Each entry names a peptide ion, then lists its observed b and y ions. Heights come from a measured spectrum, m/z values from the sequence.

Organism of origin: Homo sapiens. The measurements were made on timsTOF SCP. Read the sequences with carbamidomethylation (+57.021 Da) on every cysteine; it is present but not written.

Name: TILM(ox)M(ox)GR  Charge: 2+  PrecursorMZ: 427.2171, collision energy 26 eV
232.140 <49> <y2+>
379.176 <100> <y3+>
526.211 <99> <y4+>
639.295 <79> <y5+>
752.379 <92> <y6+>

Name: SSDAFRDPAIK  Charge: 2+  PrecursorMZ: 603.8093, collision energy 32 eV
428.287 <83> <y4+>
779.332 <76> <b7+>
846.483 <59> <y7+>
876.385 <50> <b8+>
947.422 <100> <b9+>
1060.506 <80> <b10+>

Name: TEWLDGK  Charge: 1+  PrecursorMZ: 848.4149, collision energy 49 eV
204.134 <31> <y2+>
231.098 <49> <b2+>
319.161 <100> <y3+>
417.177 <48> <b3+>
432.245 <48> <y4+>
530.261 <37> <b4+>
618.325 <48> <y5+>
645.288 <48> <b5+>
702.309 <31> <b6+>
747.367 <62> <y6+>

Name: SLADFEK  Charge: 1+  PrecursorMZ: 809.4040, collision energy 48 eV
272.160 <31> <b3+>
276.155 <41> <y2+>
387.187 <42> <b4+>
423.224 <42> <y3+>
534.256 <47> <b5+>
538.251 <100> <y4+>
609.288 <44> <y5+>
663.298 <68> <b6+>
722.372 <31> <y6+>

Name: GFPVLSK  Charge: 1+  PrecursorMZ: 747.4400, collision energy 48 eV
205.097 <47> <b2+>
234.145 <46> <y2+>
302.150 <56> <b3+>
347.229 <65> <y3+>
401.218 <51> <b4+>
514.302 <40> <b5+>
543.350 <100> <y5+>
690.419 <35> <y6+>

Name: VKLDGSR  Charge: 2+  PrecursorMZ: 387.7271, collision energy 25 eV
319.172 <16> <y3+>
341.255 <24> <b3+>
434.199 <44> <y4+>
456.282 <22> <b4+>
547.283 <100> <y5+>
600.335 <14> <b6+>
675.378 <28> <y6+>

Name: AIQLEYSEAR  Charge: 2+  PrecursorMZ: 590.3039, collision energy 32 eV
313.187 <39> <b3+>
426.271 <48> <b4+>
462.231 <100> <y4+>
555.314 <6> <b5+>
625.294 <16> <y5+>
754.337 <66> <y6+>
867.421 <87> <y7+>
995.479 <40> <y8+>

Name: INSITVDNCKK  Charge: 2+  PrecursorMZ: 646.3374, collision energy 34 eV
228.134 <26> <b2+>
315.166 <100> <b3+>
435.238 <23> <y3+>
529.298 <28> <b5+>
549.281 <83> <y4+>
664.308 <45> <y5+>
743.393 <60> <b7+>
763.377 <68> <y6+>
864.424 <76> <y7+>
977.508 <67> <y8+>
1064.541 <44> <y9+>
1178.583 <19> <y10+>

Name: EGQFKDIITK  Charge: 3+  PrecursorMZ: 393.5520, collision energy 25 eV
248.160 <69> <y2+>
315.130 <77> <b3+>
361.245 <59> <y3+>
432.763 <99> <y7++>
525.303 <73> <y9++>
589.356 <93> <y5+>
705.320 <84> <b6+>
717.451 <8> <y6+>
864.519 <100> <y7+>

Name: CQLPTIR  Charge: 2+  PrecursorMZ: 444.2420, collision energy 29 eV
288.203 <56> <y2+>
289.096 <44> <b2+>
389.251 <33> <y3+>
486.303 <100> <y4+>
599.388 <78> <y5+>
600.281 <31> <b5+>
727.446 <25> <y6+>

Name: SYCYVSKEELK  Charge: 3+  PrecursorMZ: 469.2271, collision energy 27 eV
411.133 <61> <b3+>
498.274 <51> <y8++>
518.282 <86> <y4+>
574.197 <36> <b4+>
578.289 <100> <y9++>
646.377 <16> <y5+>
659.821 <80> <y10++>
733.409 <92> <y6+>
832.477 <17> <y7+>
995.541 <55> <y8+>
1155.571 <46> <y9+>

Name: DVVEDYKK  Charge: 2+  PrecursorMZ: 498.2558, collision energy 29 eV
215.103 <64> <b2+>
438.271 <58> <y3+>
553.298 <53> <y4+>
558.241 <31> <b5+>
682.341 <66> <y5+>
781.409 <100> <y6+>